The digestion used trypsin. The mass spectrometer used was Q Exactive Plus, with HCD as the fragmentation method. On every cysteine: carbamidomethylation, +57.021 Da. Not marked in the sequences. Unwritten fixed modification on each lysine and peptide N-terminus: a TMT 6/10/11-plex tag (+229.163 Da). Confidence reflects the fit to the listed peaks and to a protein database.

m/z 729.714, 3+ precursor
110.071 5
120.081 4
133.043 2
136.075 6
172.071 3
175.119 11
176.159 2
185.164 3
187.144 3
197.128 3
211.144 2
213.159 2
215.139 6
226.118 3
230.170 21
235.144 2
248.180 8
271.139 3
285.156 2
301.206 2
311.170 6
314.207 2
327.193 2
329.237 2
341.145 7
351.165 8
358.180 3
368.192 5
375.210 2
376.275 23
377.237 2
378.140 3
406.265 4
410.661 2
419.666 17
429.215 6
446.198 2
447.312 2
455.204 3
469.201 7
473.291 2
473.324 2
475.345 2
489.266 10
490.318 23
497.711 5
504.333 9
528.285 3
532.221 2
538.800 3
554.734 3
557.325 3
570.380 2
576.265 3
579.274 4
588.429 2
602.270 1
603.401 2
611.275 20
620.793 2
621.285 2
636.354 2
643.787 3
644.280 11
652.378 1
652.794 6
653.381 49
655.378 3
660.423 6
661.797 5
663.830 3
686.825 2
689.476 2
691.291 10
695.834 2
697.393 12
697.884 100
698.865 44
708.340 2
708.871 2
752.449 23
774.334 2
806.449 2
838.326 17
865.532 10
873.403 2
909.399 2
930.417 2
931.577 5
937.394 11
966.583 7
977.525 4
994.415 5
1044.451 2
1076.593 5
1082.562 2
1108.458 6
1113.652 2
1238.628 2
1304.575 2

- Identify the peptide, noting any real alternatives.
  - ACDDM(ox)VGNLTLVYNK (prob. 0.99)

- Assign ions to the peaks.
  376.275 -> y1, 490.318 -> y2, 653.381 -> y3, 327.193 -> y3(2+), 752.449 -> y4, 865.532 -> y5, 966.583 -> y6, 301.206 -> b1, 576.265 -> b3, 691.291 -> b4, 838.326 -> b5, 937.394 -> b6, 994.415 -> b7, 1108.458 -> b8, 473.291 -> y2-NH3, 636.354 -> y3-NH3, 930.417 -> b7-CH4SO, 1304.575 -> b10-H2O, 909.399 -> a6, 271.139 -> VGN internal, 285.156 -> GNL internal, 314.207 -> TLV internal, 133.043 -> imm(C(cam)), 136.075 -> imm(Y), 230.170 -> tag ion